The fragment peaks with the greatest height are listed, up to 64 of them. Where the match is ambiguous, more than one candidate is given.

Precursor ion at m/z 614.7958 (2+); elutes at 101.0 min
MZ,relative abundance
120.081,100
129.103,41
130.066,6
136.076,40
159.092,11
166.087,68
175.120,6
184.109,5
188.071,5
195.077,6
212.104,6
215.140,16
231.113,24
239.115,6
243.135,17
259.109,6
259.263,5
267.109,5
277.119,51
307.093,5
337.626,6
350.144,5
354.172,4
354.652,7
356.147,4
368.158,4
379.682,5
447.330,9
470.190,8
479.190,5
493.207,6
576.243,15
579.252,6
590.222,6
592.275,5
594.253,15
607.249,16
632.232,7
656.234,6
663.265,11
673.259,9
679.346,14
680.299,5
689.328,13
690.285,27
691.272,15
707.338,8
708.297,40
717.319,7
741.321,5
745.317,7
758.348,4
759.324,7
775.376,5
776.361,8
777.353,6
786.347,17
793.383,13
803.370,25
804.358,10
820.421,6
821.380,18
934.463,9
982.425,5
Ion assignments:
166.087 → y_1
212.104 → b_2
470.190 → b_4
607.249 → b_5
708.297 → b_6
354.652 → b_6++
821.380 → b_7
934.463 → b_8
277.119 → y_2-H2O
195.077 → b_2-NH3
590.222 → b_5-NH3
690.285 → b_6-H2O
691.272 → b_6-NH3
803.370 → b_7-H2O
804.358 → b_7-NH3
184.109 → a_2
579.252 → a_5
680.299 → a_6
793.383 → a_7
215.140 → internal-TI
239.115 → internal-HT
243.135 → internal-LE
267.109 → internal-EH
350.144 → internal-EHT-H2O
356.147 → internal-PEE
368.158 → internal-EHT
493.207 → internal-PEEH
594.253 → internal-PEEHT
707.338 → internal-PEEHTI
120.081 → F immonium
Call: NPEEHTILEF (almost certain)
Modified residues: none | Formula: C55H81N13O19 | Calculated monoisotopic mass: 1227.5772 Da | Mass error: -0.1 ppm | Share of listed intensity explained: 61% | Cleavages seen: 7 of 9 | Species: Homo sapiens | Order not fixed by the main ion series: N1-P2

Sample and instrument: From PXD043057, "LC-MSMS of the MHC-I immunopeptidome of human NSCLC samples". Species sampled: Homo sapiens. The sample: material: lung tumor tissue; clinical group: non-small cell lung carcinoma; extract: MHC class I immunoprecipitation (W6/32), eluted peptides. No protease was used to prepare these peptides. The mass spectrometer used for acquisition was orbitrap.